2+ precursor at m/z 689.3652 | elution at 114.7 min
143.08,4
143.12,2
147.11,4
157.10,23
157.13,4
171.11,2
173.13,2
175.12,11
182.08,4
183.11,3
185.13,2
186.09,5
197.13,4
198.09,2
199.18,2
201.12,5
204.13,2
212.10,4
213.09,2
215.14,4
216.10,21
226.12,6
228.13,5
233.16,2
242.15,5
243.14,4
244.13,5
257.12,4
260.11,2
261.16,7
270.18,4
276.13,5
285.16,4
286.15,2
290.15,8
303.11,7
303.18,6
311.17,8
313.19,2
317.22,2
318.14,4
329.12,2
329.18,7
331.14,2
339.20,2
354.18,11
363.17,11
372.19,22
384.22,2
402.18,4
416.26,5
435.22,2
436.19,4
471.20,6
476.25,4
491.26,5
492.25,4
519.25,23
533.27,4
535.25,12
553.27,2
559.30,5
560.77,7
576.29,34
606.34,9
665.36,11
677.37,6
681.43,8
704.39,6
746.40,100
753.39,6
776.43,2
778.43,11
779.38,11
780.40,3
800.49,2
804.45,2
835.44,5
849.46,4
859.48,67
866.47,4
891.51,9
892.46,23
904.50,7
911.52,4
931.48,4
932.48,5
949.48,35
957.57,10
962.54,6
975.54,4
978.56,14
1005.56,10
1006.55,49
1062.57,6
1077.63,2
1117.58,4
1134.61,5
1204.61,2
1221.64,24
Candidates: {"(+43.01)-ISQFLGIC(+57.02)IQR": 0.99}
Formula: C60H100N18O17S | Theoretical neutral mass: 1376.7235 Da | Mass error: -5.5 ppm | Share of listed intensity explained: 53% | Cleavages seen: 9 of 10 | Protein match: Large ribosomal subunit protein bL19m (MRPL19, P49406) | Residues: 130-140 | Neutral mass: 1376.716 Da | Order not shown by the fragments: G6-I7
Fragment annotation: LG-28 internal 143.12, b(1) 157.10, LG internal 171.11, y(1) 175.12, SQ-18 internal 198.09, SQ internal 216.10, b(2)-18 226.12, IQ internal 242.15, b(2) 244.13, QF internal 276.13, y(2)-17 286.15, y(2) 303.18, GIC(+57.02) internal 331.14, b(3)-18 354.18, SQF internal 363.17, b(3) 372.19, C(+57.02)IQ internal 402.18, y(3) 416.26, SQFL internal 476.25, a(4) 491.26, b(4) 519.25, y(4) 576.29, y(6) 746.40, y(7) 859.48, y(8) 1006.55, y(9)-17 1117.58, y(9) 1134.61, y(10)-17 1204.61, y(10) 1221.64

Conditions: The biological material was derived from Homo sapiens. Sample details: strain: NB4; material: cells; medium: RPMI-1640; method: label-free nanoLC-MS/MS, Q Exactive, Top10 HCD. Protein digestion was performed with trypsin. Which fragmentation method? HCD.